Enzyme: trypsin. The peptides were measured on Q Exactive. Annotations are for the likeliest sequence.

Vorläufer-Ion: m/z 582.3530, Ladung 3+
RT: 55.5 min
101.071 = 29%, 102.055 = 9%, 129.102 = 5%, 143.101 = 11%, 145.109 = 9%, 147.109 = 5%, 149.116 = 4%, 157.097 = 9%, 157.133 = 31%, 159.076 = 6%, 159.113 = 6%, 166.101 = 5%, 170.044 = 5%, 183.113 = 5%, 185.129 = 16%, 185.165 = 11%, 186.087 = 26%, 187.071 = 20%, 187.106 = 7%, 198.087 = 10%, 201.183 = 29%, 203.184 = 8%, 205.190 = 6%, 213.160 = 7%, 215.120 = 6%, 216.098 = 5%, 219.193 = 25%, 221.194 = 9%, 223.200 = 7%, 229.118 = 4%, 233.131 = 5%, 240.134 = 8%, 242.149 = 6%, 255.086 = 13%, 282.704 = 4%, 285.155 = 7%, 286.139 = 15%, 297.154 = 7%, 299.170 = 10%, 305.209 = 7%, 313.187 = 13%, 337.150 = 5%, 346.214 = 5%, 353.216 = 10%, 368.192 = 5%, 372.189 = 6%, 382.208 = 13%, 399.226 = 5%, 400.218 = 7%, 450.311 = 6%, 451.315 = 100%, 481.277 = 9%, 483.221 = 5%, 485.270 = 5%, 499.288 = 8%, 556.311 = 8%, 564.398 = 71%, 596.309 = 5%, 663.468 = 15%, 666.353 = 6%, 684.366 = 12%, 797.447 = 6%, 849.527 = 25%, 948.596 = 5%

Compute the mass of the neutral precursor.
1744.037 Da; that is (m/z − 1.00728) times 3.

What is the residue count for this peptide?
14 amino acid residues.

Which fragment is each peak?
m/z 101.071: Imm-Q
m/z 102.055: Imm-E
m/z 129.102: int. VG-CO
m/z 157.097: int. VG
m/z 157.133: a2
m/z 159.076: int. GE-CO
m/z 159.113: int. SV-CO
m/z 185.129: b2
m/z 185.165: int. IV-CO
m/z 186.087: int. GQ
m/z 187.071: int. GE
m/z 187.106: int. SV
m/z 198.087: int. QS-H2O
m/z 213.160: int. IV
m/z 216.098: int. QS
m/z 229.118: int. EV
m/z 242.149: int. LQ
m/z 282.704: y2++
m/z 285.155: int. VGQ
m/z 286.139: int. VGE
m/z 299.170: int. GQI
m/z 305.209: whole tag
m/z 313.187: b3
m/z 372.189: int. QSVG
m/z 382.208: b4-H2O
m/z 400.218: b4
m/z 451.315: y1
m/z 481.277: b5-H2O
m/z 499.288: b5
m/z 556.311: b6
m/z 564.398: y2
m/z 663.468: y3
m/z 666.353: b7-H2O
m/z 684.366: b7
m/z 797.447: b8
m/z 849.527: y5
m/z 948.596: y6

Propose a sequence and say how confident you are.
ALQSVGQIVGEVLK[+304.2054] [confident]

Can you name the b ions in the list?
b2, b3, b4, b5, b6, b7 and b8.